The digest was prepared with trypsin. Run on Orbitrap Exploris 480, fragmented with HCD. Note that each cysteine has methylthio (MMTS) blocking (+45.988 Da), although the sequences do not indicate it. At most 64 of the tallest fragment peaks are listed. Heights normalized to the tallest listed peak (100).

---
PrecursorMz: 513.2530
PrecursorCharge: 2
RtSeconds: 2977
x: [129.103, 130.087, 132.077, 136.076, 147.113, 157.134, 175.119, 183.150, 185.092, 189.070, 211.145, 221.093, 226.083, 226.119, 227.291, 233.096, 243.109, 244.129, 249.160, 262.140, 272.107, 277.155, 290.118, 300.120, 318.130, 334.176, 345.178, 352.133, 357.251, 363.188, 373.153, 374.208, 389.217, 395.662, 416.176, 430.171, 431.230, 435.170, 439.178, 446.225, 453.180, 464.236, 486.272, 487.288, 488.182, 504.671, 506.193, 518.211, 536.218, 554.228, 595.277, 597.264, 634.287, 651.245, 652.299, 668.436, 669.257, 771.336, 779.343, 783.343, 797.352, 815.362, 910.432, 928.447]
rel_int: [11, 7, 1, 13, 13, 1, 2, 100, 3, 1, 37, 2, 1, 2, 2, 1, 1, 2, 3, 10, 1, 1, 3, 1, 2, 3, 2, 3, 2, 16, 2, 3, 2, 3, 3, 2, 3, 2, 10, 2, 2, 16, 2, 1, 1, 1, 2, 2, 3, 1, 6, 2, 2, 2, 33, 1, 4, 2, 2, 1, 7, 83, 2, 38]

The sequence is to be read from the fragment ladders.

The precursor's neutral mass is 1024.491 Da, given m/z 513.2530 and charge 2+.

The y series goes from the C-terminus, and its starting value is water plus a proton (19.018):
y1 147.113: +128.095 = K
y2 262.140: +115.027 = D
y3 363.188: +101.048 = T
y4 464.236: +101.048 = T
y5 595.277: +131.041 = M
y6 652.299: +57.022 = G
y7 815.362: +163.063 = Y
y8 928.447: +113.085 = L/I
Subtracting the last y ion from MH+: 97.05 = P

b ladder (N-terminus first), start = proton (1.007):
b2 211.145: +210.138 = a gap consistent with L/I + P
b3 374.208: +163.063 = Y
b4 431.230: +57.022 = G

The spectrum is assigned to PLYGMTTDK, calculated mass 1024.490 Da. The ladders do not distinguish L from I.

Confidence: almost certain
Fragment ions:
a2 183.150
y7 815.362
y8 928.447
b2 211.145
y6 652.299
y3 363.188
y4 464.236
y1 147.113
imm Y 136.076
y1-H2O 129.103
y2 262.140
y1-NH3 130.087
y7-H2O 797.352
y5 595.277
b4 431.230
internal GMT 290.118
internal LY-CO 249.160
internal YGM 352.133
b3 374.208
internal LYG 334.176
y6-H2O 634.287
internal YG 221.093
y2-H2O 244.129
internal YGMT 453.180
y8-H2O 910.432
y3-H2O 345.178
internal TTD 318.130
y4-H2O 446.225
internal LY 277.155
internal TTD-H2O 300.120
internal GM 189.070
internal GMT-H2O 272.107
internal MT 233.096